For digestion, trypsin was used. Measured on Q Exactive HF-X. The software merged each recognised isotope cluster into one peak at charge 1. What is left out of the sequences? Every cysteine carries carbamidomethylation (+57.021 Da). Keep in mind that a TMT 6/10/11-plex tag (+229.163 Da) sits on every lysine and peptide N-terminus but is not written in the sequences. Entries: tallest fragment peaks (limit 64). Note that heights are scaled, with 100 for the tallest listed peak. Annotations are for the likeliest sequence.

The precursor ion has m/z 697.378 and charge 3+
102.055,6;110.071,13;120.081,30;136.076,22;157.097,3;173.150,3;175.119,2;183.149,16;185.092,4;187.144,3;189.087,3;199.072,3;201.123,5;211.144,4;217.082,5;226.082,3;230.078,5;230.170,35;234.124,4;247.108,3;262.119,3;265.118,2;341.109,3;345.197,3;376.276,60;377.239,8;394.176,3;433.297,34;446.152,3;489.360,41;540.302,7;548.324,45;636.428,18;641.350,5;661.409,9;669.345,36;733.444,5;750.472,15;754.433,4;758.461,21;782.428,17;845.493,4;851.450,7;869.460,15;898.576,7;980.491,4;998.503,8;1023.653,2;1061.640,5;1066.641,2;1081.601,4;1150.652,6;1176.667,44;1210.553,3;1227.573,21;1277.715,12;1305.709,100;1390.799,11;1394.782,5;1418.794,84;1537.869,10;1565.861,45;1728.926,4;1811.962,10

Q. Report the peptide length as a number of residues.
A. Length: 13 residues.

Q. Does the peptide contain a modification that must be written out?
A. No, none.

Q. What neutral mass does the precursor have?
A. 2089.112 Da = 3 × (m/z − 1.00728).

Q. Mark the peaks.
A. y1 +K (376.28) | y2 +I (489.36) | y3 +F (636.43) | y4 +N (750.47) | b1 +F (377.24) | b2 +Y (540.30) | b3 +E (669.35) | b4 +L (782.43) | b5 +S (869.46) | b6 +E (998.50) | b8 +ND (1227.57) | y4-NH3 (733.44) | b5-H2O (851.45) | b6-H2O (980.49) | b8-NH3 (1210.55) | a3 (641.35) | a4 (754.43) | internal SEND (446.15) | immonium E (102.06) | immonium F (120.08) | immonium Y (136.08) | intact tag (230.17)

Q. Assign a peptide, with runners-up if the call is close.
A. FYELSENDLNFIK
Chance of being right: 99%
Next best: none

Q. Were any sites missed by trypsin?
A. None present.

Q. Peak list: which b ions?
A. b1, b2, b3, b4, b5, b6 and b8.

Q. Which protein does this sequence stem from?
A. Elongation factor 2 (EEF2, P13639), residues 78 to 90.

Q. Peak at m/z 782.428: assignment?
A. The ion b4 accounts for m/z 782.428: the first 4 residues (FYEL), charge 1+.